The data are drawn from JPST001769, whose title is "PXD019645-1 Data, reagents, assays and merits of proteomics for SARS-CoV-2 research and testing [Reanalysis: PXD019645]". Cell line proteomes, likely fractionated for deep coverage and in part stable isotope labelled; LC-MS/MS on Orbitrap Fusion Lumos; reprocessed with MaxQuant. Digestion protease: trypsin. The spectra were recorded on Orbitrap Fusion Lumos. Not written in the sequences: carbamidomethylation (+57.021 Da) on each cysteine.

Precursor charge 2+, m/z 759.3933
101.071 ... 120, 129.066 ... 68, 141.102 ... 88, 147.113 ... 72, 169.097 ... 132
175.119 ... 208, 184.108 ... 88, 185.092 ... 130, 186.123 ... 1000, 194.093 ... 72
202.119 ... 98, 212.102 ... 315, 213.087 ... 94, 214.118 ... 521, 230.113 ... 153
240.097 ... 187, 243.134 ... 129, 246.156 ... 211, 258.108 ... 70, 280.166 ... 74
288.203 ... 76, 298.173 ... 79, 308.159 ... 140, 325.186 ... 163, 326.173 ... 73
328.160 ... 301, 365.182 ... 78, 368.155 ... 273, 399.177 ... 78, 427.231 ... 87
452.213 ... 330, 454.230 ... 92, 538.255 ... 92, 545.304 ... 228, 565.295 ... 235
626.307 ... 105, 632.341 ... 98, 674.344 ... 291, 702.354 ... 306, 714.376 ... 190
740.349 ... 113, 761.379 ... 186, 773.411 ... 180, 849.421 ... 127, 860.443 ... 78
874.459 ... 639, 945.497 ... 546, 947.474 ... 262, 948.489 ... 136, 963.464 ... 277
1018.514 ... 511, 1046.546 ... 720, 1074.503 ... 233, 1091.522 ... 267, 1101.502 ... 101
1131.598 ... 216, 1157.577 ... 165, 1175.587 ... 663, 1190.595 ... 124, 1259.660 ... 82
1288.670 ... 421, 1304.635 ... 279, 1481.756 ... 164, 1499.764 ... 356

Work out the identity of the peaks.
{"a1": 101.071, "y1": 175.119, "a2": 202.119, "b2-H2O": 212.102, "b2-NH3": 213.087, "b2": 230.113, "y2": 246.156, "b3-H2O": 325.186, "b3-NH3": 326.173, "b4-H2O": 454.230, "y5": 545.304, "b6-H2O": 626.307, "y6": 674.344, "y7": 773.411, "y8": 874.459, "y9": 945.497, "y10": 1046.546, "y11-H2O": 1157.577, "y11": 1175.587, "y12": 1288.670}

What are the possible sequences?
{"QTIETATVEAVEAR": "99%"}
Probably mixed in: EQQLASVESELQR, 2+, precursor 758.88. Ions: b2 258.108, y6 761.379, y7 860.443, y8 947.474, y9 1018.514, b10 1101.502, y10 1131.598, y11 1259.660